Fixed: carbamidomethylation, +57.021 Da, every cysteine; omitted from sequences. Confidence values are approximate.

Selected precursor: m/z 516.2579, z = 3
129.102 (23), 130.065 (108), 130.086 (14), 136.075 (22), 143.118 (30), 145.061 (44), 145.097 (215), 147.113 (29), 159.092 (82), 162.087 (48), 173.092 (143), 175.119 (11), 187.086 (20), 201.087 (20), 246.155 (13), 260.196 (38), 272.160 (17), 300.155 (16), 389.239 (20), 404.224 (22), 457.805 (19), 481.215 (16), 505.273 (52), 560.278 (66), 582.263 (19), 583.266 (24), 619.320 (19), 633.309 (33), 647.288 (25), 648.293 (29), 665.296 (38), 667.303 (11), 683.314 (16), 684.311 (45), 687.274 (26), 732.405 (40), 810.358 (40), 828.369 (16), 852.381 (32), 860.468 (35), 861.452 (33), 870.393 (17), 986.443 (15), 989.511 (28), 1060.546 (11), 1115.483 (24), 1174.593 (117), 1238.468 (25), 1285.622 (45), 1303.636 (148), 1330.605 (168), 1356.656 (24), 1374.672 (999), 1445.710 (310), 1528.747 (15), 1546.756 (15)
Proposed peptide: TAAENAEKVEDELK (prob. 99%)
Modifications: none
Error: -0.2 ppm
Backbone bonds with an ion: 11 of 13
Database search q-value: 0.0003
Measured neutral mass: 1545.752 Da
Stretches of unproven order: K8-V9, E10-D11
Fragment ions: 1374.672 is y_12 | 1445.710 is y_13 | 145.097 is a_2 | 1303.636 is y_11 | 173.092 is b_2 | 1174.593 is y_10 | 1285.622 is y_11-H2O | 260.196 is y_2 | 860.468 is y_7 | 633.309 is y_5 | 147.113 is y_1 | 989.511 is y_8 | 1356.656 is y_12-H2O | 129.102 is y_1-H2O | 201.087 is internal AE | 389.239 is y_3 | 1546.756 is precursor | 130.086 is y_1-NH3 | 1060.546 is y_9

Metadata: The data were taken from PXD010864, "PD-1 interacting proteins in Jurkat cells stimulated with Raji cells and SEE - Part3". Derived from Homo sapiens. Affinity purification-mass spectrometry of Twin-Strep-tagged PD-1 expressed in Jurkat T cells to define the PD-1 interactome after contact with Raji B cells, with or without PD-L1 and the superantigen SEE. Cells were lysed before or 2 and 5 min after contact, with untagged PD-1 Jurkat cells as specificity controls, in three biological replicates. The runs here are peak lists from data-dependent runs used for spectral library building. Experimental condition: strain: Jurkat T cells with Raji B cells; material: cell lysate; extract: Strep-Tactin affinity purification of PD-1 complexes. Enzyme used for proteolysis: trypsin. These spectra were measured on Orbitrap Fusion Lumos. Fragments with a clear isotope pattern were recalculated as singly charged ions.